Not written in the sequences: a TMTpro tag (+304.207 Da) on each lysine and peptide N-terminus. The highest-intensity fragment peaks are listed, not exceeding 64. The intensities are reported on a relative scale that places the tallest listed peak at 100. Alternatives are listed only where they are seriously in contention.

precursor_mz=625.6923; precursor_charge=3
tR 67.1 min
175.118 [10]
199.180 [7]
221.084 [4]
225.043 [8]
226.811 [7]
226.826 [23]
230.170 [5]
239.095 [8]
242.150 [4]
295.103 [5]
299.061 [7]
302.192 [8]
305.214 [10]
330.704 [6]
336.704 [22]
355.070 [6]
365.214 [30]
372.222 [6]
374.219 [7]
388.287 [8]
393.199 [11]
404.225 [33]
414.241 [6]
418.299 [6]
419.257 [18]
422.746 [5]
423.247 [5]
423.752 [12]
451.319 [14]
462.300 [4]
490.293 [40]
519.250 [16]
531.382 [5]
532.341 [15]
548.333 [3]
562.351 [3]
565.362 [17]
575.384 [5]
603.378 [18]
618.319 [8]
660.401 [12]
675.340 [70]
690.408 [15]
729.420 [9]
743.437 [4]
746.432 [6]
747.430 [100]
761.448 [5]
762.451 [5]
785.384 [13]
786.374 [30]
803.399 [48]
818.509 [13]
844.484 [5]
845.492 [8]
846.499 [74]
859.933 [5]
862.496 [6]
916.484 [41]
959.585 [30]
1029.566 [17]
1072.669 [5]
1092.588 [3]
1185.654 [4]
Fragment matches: y1 175.118, y3 404.225, y4 519.250, y5 618.319, y6 675.340, y7 803.399, y8 916.484, y9 1029.566, y11 1185.654, b2 490.293, b3 603.378, b4 690.408, b5 747.430, b6 846.499, b7 959.585, b8 1072.669, y7-H2O 785.384, y7-NH3 786.374, y7-H2O²⁺ 393.199, b5-H2O 729.420, a2 462.300, a3 575.384, a6 818.509, int QI 242.150, cleaved tag 305.214
Peptide: GQISGVLIQGVDTQR
Estimated confidence: very strong, 99%
Other possibilities: none found
Modified residues: only the fixed ones | Theoretical neutral mass: 1874.0546 Da | Bond coverage: 12 of 14 | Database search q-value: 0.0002 | Protein: Lipoprotein releasing system transmembrane protein (lolC, Q6MMY1) | Residues the ladder does not order: G1-Q2, T13-Q14

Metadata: This one is from Bdellovibrio bacteriovorus HD100. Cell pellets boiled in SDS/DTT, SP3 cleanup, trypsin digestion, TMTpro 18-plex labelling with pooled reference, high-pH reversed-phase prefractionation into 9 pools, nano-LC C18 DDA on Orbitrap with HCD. Recorded for this sample: strain: HD100 and K-12 MG1655; material: cell pellet; genotype: wild type; medium: Ca/HEPES buffer. The proteins were cleaved with trypsin. Instrument for these spectra: Orbitrap Fusion Lumos.